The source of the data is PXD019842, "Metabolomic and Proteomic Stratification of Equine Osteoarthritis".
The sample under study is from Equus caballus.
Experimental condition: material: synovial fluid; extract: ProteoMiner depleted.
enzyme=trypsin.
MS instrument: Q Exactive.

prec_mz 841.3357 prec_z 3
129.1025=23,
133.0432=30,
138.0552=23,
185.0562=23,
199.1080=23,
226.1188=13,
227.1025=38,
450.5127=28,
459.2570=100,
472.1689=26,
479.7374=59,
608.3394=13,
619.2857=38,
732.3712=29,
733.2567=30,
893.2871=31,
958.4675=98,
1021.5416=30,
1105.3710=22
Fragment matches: 459.2570 -> y4; 958.4675 -> y8; 479.7374 -> y8++; 619.2857 -> y5; 227.1025 -> internal PE; 893.2871 -> b7; 133.0432 -> a1; 733.2567 -> b6; 732.3712 -> y6; 472.1689 -> internal PDGSD; 129.1025 -> y1-H2O; 199.1080 -> internal PE-CO; 1105.3710 -> b9; 226.1188 -> internal PQ
Peptide: C(cam)DGERDC(cam)PDGSDEAPEIC(cam)PQSK
ID confidence: strong
Alternatives: none close
Mods: carbamidomethylation on C1, carbamidomethylation on C7 and carbamidomethylation on C18
Precursor mass error: +2.4 ppm
Species: Equus caballus
Measured neutral mass: 2520.985 Da
Residues the ladder does not order: C1-D6, P8-D9, G10-A14, P15-E16, P19-K22